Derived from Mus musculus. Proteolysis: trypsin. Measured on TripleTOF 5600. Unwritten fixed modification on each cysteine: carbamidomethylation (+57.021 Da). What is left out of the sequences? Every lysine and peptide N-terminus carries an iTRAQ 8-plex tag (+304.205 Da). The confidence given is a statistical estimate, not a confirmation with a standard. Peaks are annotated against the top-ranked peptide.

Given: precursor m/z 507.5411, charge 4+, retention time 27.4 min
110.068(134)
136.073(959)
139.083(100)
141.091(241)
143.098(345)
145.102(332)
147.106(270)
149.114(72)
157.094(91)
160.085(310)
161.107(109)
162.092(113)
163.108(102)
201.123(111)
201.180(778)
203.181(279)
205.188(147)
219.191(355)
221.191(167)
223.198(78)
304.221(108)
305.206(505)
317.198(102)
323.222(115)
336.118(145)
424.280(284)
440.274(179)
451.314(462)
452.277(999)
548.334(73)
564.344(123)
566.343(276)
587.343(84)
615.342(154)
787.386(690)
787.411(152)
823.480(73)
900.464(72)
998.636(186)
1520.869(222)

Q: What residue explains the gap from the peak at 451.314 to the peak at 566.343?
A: The residue mass of aspartate (D) is 115.027, which matches the gap of 115.029.

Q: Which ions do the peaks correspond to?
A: 136.073 [Imm-Y] | 336.118 [YGD internal] | 424.280 [a1] | 451.314 [y1] | 452.277 [b1] | 548.334 [y2-H2O] | 564.344 [y4(2+)] | 566.343 [y2] | 587.343 [a2] | 615.342 [b2] | 787.386 [b4] | 900.464 [b5] | 998.636 [y3]

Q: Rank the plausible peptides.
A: FYGDLEKDK [firm]

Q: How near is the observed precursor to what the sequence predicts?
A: Since the calculated m/z is 507.5449, the error works out to -7.4 ppm.

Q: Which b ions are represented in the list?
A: b1, b2, b4 and b5.

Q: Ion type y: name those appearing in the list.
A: y1, y2, y3 and y4.